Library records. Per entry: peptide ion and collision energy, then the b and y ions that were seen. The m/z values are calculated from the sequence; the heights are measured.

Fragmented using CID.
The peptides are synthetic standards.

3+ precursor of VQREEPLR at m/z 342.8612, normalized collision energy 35
175.1190/20 "y1"
193.1315/130 "y3 2+"
228.1343/60 "b2"
257.1426/30 "b4 2+"
288.2030/30 "y2"
321.6639/290 "b5 2+"
322.1741/70 "y5 2+"
370.1903/20 "b6 2+"
385.2558/390 "y3"
400.2247/450 "y6 2+"
464.2540/1000 "y7 2+"
513.2780/10 "b4"
514.2984/20 "y4"
642.3206/50 "b5"
643.3409/20 "y5"

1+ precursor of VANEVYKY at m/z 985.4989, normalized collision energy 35
285.1557/44 "b3"
310.1761/110 "y2"
414.1983/692 "b4"
473.2395/648 "y3"
513.2667/813 "b5"
572.3079/220 "y4"
676.3301/1000 "b6"
701.3505/99 "y5"
804.4250/736 "b7"
815.3934/165 "y6"
886.4305/110 "y7"

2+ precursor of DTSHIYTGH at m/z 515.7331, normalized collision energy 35
156.0768/270 "y1"
213.0982/190 "y2"
217.0819/50 "b2"
295.6503/20 "y5 2+"
314.1459/230 "y3"
364.1797/820 "y6 2+"
407.6957/930 "y7 2+"
409.6876/20 "b7 2+"
438.1983/10 "b8 2+"
441.1729/500 "b4"
458.2196/620 "y8 2+"
477.2092/1000 "y4"
554.2569/540 "b5"
590.2933/760 "y5"
717.3203/210 "b6"
727.3522/260 "y6"
814.3842/220 "y7"
818.3679/100 "b7"
875.3893/360 "b8"

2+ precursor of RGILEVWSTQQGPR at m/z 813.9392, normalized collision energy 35
272.1717/40 "y2"
327.2139/27 "b3"
329.1932/67 "y3"
440.2980/187 "b4"
457.2518/53 "y4"
471.2638/13 "b8 2+"
480.2383/293 "y8 2+"
521.7877/27 "b9 2+"
529.7725/27 "y9 2+"
569.3406/707 "b5"
585.3104/133 "y5"
594.2938/40 "y10 2+"
649.8462/67 "b11 2+"
650.8359/133 "y11 2+"
668.4090/347 "b6"
678.3569/40 "b12 2+"
686.3580/133 "y6"
707.3779/53 "y12 2+"
726.8834/53 "b13 2+"
735.8886/107 "y13 2+"
773.3900/347 "y7"
854.4883/307 "b7"
941.5203/173 "b8"
959.4694/547 "y8"
1042.5680/120 "b9"
1058.5377/1000 "y9"
1170.6266/293 "b10"
1187.5803/227 "y10"
1298.6852/347 "b11"
1300.6644/173 "y11"
1355.7067/253 "b12"
1413.7485/93 "y12"
1452.7594/133 "b13"
1470.7699/547 "y13"

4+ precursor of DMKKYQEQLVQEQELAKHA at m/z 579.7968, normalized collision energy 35
227.1139/50 "y2"
270.1686/20 "y5 2+"
351.8490/10 "y9 3+"
355.2088/20 "y3"
398.7192/40 "y7 2+"
421.8849/20 "b10 3+"
426.2459/60 "y4"
462.2182/30 "b7 2+"
463.2405/30 "y8 2+"
464.5711/20 "b11 3+"
465.2527/30 "y12 3+"
503.2646/30 "b4"
507.5853/40 "b12 3+"
508.2668/40 "y13 3+"
526.2475/60 "b8 2+"
527.2698/60 "y9 2+"
539.3300/120 "y5"
550.2715/110 "b13 3+"
550.9531/1000 "y14 3+"
582.7896/20 "b9 2+"
593.2857/30 "b14 3+"
605.3075/10 "y15 3+"
630.9804/10 "b15 3+"
632.3237/120 "b10 2+"
633.3461/110 "y11 2+"
648.0058/70 "y16 3+"
654.6594/20 "b16 3+"
666.3279/20 "b5"
668.3726/100 "y6"
690.7041/280 "y17 3+"
696.3530/90 "b11 2+"
697.3754/80 "y12 2+"
734.3843/20 "y18 3+"
743.0441/50 "b18 3+"
760.8743/70 "b12 2+"
761.8966/90 "y13 2+"
794.3865/20 "b6"
796.4312/30 "y7"
824.9036/40 "b13 2+"
825.9259/60 "y14 2+"
889.4249/70 "b14 2+"
907.4576/30 "y15 2+"
923.4291/10 "b7"
925.4738/30 "y8"
971.5051/10 "y16 2+"
981.4855/10 "b16 2+"

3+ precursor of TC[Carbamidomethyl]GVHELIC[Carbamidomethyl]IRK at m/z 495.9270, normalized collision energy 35
262.0856/110 "b2"
288.6679/10 "y4 2+"
319.1071/20 "b3"
342.6421/30 "b6 2+"
345.2100/20 "y5 2+"
399.1842/30 "b7 2+"
401.7520/20 "y6 2+"
416.2980/40 "y3"
418.1755/20 "b4"
466.2733/30 "y7 2+"
534.8028/110 "y8 2+"
555.2344/20 "b5"
576.3286/90 "y4"
584.3370/30 "y9 2+"
612.8477/1000 "y10 2+"
670.3341/40 "b11 2+"
684.2770/30 "b6"
689.4127/40 "y5"
692.8630/130 "y11 2+"
797.3610/20 "b7"
802.4968/20 "y6"

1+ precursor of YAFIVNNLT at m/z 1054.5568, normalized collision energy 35
382.1761/12 "b3"
495.2602/47 "b4"
560.3038/59 "y5"
594.3286/118 "b5"
673.3879/71 "y6"
708.3715/82 "b6"
820.4564/82 "y7"
822.4145/200 "b7"
935.4985/1000 "b8"

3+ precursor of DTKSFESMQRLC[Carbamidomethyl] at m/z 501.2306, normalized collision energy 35
173.0921/10 "b3 2+"
179.0485/260 "y1"
217.0819/70 "b2"
288.6497/80 "y4 2+"
290.1423/10 "b5 2+"
292.1326/140 "y2"
345.1768/110 "b3"
354.6636/290 "b6 2+"
397.6860/280 "y6 2+"
398.1796/250 "b7 2+"
432.2089/50 "b4"
448.2337/410 "y3"
462.2073/230 "y7 2+"
463.6998/390 "b8 2+"
527.7291/220 "b9 2+"
535.7415/30 "y8 2+"
576.2922/1000 "y4"
579.2773/110 "b5"
605.7797/250 "b10 2+"
643.3050/210 "y10 2+"
662.3217/760 "b11 2+"
693.8289/40 "y11 2+"
707.3327/120 "y5"
708.3199/260 "b6"
794.3647/100 "y6"
795.3519/250 "b7"
926.3924/40 "b8"

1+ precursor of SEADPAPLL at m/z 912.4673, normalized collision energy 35
288.1190/10 "b3"
342.2387/310 "y3"
403.1460/40 "b4"
413.2758/30 "y4"
500.1987/30 "b5"
510.3286/660 "y5"
571.2358/1000 "b6"
625.3555/160 "y6"
668.2886/60 "b7"
696.3926/90 "y7"
781.3727/950 "b8"

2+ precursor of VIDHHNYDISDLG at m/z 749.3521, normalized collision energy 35
391.1823/20 "y4"
497.7225/50 "b8 2+"
504.2664/20 "y5"
554.2645/80 "b9 2+"
597.7805/50 "b10 2+"
602.3045/20 "b5"
619.2933/30 "y6"
643.2758/20 "y11 2+"
655.2940/1000 "b11 2+"
699.8179/20 "y12 2+"
711.8361/710 "b12 2+"
716.3475/20 "b6"
879.4108/40 "b7"
896.3996/10 "y8"
994.4377/40 "b8"
1107.5217/130 "b9"
1194.5538/10 "b10"
1309.5808/20 "b11"

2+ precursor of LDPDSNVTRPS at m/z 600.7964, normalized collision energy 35
203.1026/40 "y2"
359.2037/40 "y3"
460.2514/50 "y4"
486.7409/1000 "y9 2+"
499.7487/40 "b9 2+"
528.2300/10 "b5"
544.2543/30 "y10 2+"
548.2751/20 "b10 2+"
559.3198/10 "y5"
741.3414/40 "b7"
760.3948/10 "y7"
842.3890/20 "b8"
972.4745/60 "y9"
998.4902/130 "b9"

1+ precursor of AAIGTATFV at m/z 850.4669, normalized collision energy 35
414.2347/34 "b5"
437.2395/17 "y4"
485.2718/119 "b6"
586.3195/254 "b7"
595.3086/85 "y6"
708.3926/220 "y7"
733.3879/1000 "b8"
779.4298/51 "y8"

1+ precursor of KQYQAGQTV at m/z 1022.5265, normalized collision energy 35
404.2140/30 "y4"
420.2242/210 "b3"
475.2511/70 "y5"
548.2827/300 "b4"
603.3097/200 "y6"
619.3198/340 "b5"
676.3413/380 "b6"
766.3730/350 "y7"
804.3999/1000 "b7"
894.4316/140 "y8"
905.4476/920 "b8"

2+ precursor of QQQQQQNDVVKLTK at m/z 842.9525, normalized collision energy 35
257.1244/71 "b2"
361.2445/643 "y3"
385.1830/143 "b3"
489.3395/786 "y4"
513.2416/143 "b4"
588.4079/428 "y5"
641.3002/71 "b5"
650.8646/143 "y11 2+"
687.4763/1000 "y6"
714.8939/571 "y12 2+"
719.3759/214 "b12 2+"
769.3588/571 "b6"
778.9232/714 "y13 2+"
802.5033/714 "y7"
916.5462/357 "y8"
998.4286/214 "b8"
1044.6047/643 "y9"
1097.4971/143 "b9"
1172.6633/500 "y10"
1196.5654/286 "b10"
1300.7219/286 "y11"
1324.6604/143 "b11"
1428.7805/214 "y12"
1437.7445/143 "b12"